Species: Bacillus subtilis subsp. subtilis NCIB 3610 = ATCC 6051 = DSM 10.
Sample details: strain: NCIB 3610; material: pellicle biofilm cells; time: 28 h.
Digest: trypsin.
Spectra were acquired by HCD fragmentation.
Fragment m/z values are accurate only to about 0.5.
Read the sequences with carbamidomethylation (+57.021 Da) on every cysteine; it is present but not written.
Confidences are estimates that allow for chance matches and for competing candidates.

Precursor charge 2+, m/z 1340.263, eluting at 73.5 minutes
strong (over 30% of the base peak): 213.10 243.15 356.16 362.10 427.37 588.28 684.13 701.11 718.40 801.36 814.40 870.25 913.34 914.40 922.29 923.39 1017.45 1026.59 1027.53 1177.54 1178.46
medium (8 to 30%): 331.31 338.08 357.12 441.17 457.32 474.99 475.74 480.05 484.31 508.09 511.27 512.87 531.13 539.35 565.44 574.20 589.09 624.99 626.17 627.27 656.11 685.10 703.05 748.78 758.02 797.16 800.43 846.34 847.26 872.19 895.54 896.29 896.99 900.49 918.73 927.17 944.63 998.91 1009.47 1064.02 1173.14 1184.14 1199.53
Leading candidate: LVIGTSENVIPLIVPVLPEATYWR (prob. 0.90)
Modifications: none
Formula: C127H203N29O34
Monoisotopic mass: 2678.5047 Da
Explained intensity: 21%
Cleavages seen: 7 of 23
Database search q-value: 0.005
Protein: ADP-dependent (S)-NAD(P)H-hydrate dehydratase (nnrD, P94368)
Organism: Bacillus subtilis
Stretches of unproven order: L1-V2, G4-T5, S6-N8, P11-L17, P18-R24
Fragment ions: b2 = 213.10 | b5 = 484.31 | b8 = 814.40 | b9-H2O = 895.54 | b9 = 913.34 | y7 = 922.29 | y7+i = 923.39 | b10-NH3 = 1009.47 | b10 = 1026.59 | y21²⁺ = 1177.54